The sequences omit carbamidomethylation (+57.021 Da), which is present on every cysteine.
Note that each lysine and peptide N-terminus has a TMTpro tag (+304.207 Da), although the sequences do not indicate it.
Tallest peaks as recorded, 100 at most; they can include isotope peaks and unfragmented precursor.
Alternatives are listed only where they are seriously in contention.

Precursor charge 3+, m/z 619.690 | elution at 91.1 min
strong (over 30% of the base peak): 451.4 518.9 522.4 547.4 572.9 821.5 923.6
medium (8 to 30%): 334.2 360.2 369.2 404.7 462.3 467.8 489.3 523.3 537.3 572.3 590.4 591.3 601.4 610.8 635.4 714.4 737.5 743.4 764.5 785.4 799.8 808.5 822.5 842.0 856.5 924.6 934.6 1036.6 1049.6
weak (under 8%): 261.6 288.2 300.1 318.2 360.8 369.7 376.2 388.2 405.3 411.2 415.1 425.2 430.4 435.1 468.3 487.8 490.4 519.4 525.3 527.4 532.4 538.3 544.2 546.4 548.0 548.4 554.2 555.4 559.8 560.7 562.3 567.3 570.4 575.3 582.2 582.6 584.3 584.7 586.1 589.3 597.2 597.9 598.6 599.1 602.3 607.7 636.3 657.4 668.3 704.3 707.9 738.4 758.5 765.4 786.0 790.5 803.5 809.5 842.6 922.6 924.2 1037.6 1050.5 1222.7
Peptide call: AITFADLGELPHLR (prob. 99%)
Calculated mass: 1856.0481 Da; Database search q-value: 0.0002; Organism: Streptomyces formicae; Neutral mass: 1856.048 Da
Identified fragments:
- y2, 288.2
- b1, 376.2
- b5++, 404.7
- y7++, 411.2
- b6++, 462.3
- y8++, 467.8
- b2, 489.3
- b2 isotope, 490.4
- b7++, 518.9
- y4, 522.4
- y4 isotope, 523.3
- y9++, 525.3
- b8++, 547.4
- b3-H2O, 572.3
- b3, 590.4
- b3 isotope, 591.3
- y5, 635.4
- y5 isotope, 636.3
- b4, 737.5
- b4 isotope, 738.4
- y6, 764.5
- y6 isotope, 765.4
- b12++, 785.4
- b5-H2O, 790.5
- b5, 808.5
- b5 isotope, 809.5
- y7, 821.5
- y7 isotope, 822.5
- b13++, 842.0
- b6, 923.6
- y8, 934.6
- b7, 1036.6
- b7 isotope, 1037.6
- y9, 1049.6
- y9 isotope, 1050.5
- b9, 1222.7

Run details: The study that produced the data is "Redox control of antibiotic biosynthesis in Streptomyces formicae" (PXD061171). This one is from Streptomyces formicae. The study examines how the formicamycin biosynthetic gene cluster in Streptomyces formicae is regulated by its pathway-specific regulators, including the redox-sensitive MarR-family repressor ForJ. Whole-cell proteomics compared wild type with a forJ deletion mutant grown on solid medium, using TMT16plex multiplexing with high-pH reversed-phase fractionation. Sample details: material: whole-cell biomass; medium: SFM agar; time: 5 days growth. The digest was prepared with trypsin. The instrument was Orbitrap Eclipse, and the fragmentation method was CID. The fragment scans are low resolution (about ±0.5 m/z).